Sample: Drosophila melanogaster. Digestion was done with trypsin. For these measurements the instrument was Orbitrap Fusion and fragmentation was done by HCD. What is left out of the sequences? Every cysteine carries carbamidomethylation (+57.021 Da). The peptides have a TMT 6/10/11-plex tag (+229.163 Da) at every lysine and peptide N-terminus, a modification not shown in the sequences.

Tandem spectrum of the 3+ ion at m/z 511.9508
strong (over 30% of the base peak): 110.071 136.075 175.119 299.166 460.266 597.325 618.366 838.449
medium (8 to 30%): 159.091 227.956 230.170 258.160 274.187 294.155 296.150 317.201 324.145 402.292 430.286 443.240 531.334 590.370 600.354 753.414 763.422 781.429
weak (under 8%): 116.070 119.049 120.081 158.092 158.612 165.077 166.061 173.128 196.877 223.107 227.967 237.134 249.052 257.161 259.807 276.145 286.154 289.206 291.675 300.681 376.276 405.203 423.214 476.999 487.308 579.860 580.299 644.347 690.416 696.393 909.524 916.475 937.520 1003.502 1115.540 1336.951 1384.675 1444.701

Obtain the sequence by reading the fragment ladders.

In neutral form, the 3+ precursor at m/z 511.9508 has a mass of 1532.831 Da.

In the y series, reading runs from the C-terminus and begins at water plus a proton (19.018):
y1 175.119: +156.101 = R
y2 274.187: +99.068 = V
y3 460.266: +186.079 = W
y4 597.325: +137.059 = H
y5 696.393: +99.068 = V
y6 753.414: +57.021 = G
y7 916.475: +163.061 = Y
y8 1003.502: +87.027 = S
From the end of the y ladder to the whole peptide (MH+): 530.34 = a gap that this step does not resolve

Reading from the N-terminal end, the b series starts at a proton (1.007):
b1 317.201: +316.194 = S with the terminal +229.16
b2 430.286: +113.085 = L/I
b3 531.334: +101.048 = T
b4 618.366: +87.032 = S
b5 781.429: +163.063 = Y
b6 838.449: +57.020 = G
b7 937.520: +99.071 = V

It matches SLTSYGVHWVR, which is 1532.830 Da by calculation. The masses do not tell L from I, so that choice is not read from the ladders.

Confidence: 0.99
Annotated peaks: 110.071 (imm. H); 136.075 (imm. Y); 158.092 (y1-NH3); 159.091 (imm. W); 175.119 (y1); 230.170 (intact tag); 237.134 (internal-VH); 257.161 (y2-NH3); 258.160 (internal-WV-CO); 274.187 (y2); 286.154 (internal-WV); 289.206 (a1); 294.155 (internal-GVH); 296.150 (internal-HW-CO); 299.166 (y4(2+)); 317.201 (b1); 324.145 (internal-HW); 402.292 (a2); 423.214 (internal-VHW); 430.286 (b2); 443.240 (y3-NH3); 460.266 (y3); 531.334 (b3); 580.299 (y4-NH3); 590.370 (a4); 597.325 (y4); 600.354 (b4-H2O); 618.366 (b4); 696.393 (y5); 753.414 (y6); 763.422 (b5-H2O); 781.429 (b5); 838.449 (b6); 909.524 (a7); 916.475 (y7); 937.520 (b7); 1003.502 (y8)